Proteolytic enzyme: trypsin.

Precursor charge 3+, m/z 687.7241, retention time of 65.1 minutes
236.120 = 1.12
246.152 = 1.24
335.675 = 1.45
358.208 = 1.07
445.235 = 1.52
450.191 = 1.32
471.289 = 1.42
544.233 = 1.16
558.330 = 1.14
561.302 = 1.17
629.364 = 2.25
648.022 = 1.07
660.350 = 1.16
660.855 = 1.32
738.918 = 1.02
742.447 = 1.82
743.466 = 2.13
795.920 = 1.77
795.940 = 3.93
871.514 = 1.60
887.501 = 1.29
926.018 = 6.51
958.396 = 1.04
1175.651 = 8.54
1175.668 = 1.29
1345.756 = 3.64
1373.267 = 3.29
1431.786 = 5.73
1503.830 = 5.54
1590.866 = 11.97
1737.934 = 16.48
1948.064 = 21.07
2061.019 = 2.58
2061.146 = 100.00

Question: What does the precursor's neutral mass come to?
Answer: It comes to 2060.150 Da, via (m/z − 1.00728) × 3.

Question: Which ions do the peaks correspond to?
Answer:
p 2061.15
y19 1948.06
y17 1737.93
y16 1590.87
y18++ 926.02
b15 1503.83
y16++ 795.94
y13 1345.76
b6 629.36
y7 742.45
b4 471.29
b13++ isotope 660.86
y11 1175.67
y2 246.15
b13++ 660.35
b5 558.33

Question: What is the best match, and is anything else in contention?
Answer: LPIFSASGLPHAQLAAQIAR
Certainty: firm, 99%